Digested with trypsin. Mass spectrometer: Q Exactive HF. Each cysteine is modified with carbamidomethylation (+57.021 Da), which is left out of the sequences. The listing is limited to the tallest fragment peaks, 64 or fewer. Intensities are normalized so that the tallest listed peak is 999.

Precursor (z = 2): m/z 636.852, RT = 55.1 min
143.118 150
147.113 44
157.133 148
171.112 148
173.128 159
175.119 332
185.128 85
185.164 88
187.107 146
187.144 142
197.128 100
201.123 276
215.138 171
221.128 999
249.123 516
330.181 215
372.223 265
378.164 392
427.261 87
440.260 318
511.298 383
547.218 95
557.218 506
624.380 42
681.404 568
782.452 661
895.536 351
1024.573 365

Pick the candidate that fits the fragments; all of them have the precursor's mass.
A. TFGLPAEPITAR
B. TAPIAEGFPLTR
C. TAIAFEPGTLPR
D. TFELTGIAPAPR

It's D: TFELTGIAPAPR.

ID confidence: almost certain
Annotation: y1 (175.119), y4 (440.260), y5 (511.298), y6 (624.380), y7 (681.404), y8 (782.452), y9 (895.536), y10 (1024.573), b2 (249.123), b3 (378.164), a2 (221.128), internal GI-CO (143.118), internal IA-CO (157.133), internal GI (171.112), internal IA (185.128), internal LT-CO (187.144), internal LT-H2O (197.128), internal LT (215.138)